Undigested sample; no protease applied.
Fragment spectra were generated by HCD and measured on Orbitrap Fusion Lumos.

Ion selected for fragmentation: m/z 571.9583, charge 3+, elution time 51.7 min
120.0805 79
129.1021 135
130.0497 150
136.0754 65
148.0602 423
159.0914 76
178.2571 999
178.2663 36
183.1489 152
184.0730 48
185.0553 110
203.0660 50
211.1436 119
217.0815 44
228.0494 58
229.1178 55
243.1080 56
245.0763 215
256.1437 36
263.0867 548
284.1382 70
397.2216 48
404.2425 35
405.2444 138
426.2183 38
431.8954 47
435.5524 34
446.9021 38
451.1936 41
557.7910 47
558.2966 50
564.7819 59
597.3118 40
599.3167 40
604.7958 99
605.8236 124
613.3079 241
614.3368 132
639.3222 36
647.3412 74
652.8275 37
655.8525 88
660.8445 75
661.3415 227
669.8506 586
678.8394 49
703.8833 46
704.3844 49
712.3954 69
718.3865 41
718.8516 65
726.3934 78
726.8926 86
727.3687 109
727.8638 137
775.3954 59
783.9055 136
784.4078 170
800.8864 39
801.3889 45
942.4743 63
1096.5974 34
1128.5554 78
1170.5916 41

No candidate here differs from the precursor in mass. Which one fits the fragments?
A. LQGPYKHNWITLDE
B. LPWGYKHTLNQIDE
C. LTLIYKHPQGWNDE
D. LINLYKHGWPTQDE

LPWGYKHTLNQIDE, labeled B. Matching the b and y ions to the spectrum gives 6 for A, 10 for B, 5 for C and 5 for D.

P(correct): 0.99
Identified fragments: {"y1-H2O": 130.05, "Imm-Y": 136.08, "y1": 148.06, "Imm-W": 159.09, "a2": 183.15, "b2": 211.14, "int. ID": 229.12, "int. NQ": 243.11, "y2-H2O": 245.08, "int. PW-CO": 256.14, "y2": 263.09, "int. PW": 284.14, "b3": 397.22, "b10-NH3(2+)": 597.31, "b10(2+)": 605.82, "b11-H2O(2+)": 660.84, "b11-NH3(2+)": 661.34, "b11(2+)": 669.85, "b12(2+)": 726.39, "b12(2+)+i": 726.89, "b13-NH3(2+)": 775.40, "b13(2+)": 783.91, "b13(2+)+i": 784.41, "y13(2+)": 800.89, "y13(2+)+i": 801.39, "b9": 1096.60}